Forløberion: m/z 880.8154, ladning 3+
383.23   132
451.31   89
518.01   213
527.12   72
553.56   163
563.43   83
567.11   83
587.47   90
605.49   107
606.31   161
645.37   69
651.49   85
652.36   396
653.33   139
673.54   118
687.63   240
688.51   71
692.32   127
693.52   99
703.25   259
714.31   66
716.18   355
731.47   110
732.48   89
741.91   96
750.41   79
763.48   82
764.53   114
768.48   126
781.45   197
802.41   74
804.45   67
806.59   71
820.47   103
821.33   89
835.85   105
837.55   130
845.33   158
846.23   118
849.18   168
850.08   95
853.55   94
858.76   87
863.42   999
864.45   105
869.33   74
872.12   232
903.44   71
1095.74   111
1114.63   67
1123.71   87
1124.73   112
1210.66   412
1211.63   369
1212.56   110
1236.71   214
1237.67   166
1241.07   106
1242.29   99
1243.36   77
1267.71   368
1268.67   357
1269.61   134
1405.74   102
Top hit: [TMTpro]-TFVPAMTAIHGPPITAPVVC[Carbamidomethyl]TR, secure
Mods: a TMTpro tag on the N-terminus and carbamidomethylation on C20; Chemical formula: C113[13C]7H195N29[15N]2O31S2; Theoretical neutral mass: 2639.4252 Da; Error: -0.3 ppm; Matched intensity: 42%; Bond coverage: 10 of 21; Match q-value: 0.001; Protein's organism: Homo sapiens; Observed mass: 2639.424 Da
Annotated peaks:
y7+ 802.41
y8+ 903.44
y11+ 1210.66
y11++ 606.31
y12+ 1267.71
y16++ 845.33
b3+ 652.36
b5+ 820.47
b8+ 1123.71
b9+ 1236.71
b10++ 687.63
b11++ 716.18
b12++ 764.53
b14++ 869.33
y6-NH3+ 714.31
y14-H2O++ 750.41
y6+ or b4-H2O+ 731.47
b3+ isotope 653.33
y11+ isotope 1211.63
b9+ isotope 1237.67
y12+ isotope 1268.67

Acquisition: The sample originates from Homo sapiens. Recorded for this sample: strain: HEK293; material: streptavidin pulldown of cell lysate; extract: biotinylated proteins (BASU proximity labelling, streptavidin enrichment); mixed conditions: ZIKV sfRNA-BoxB or control RNA motif, Zika virus or mock infection. The peptides result from digestion with trypsin. The instrument was Q Exactive HF, and the fragmentation method was CID. Fragment m/z values are accurate only to about 0.5.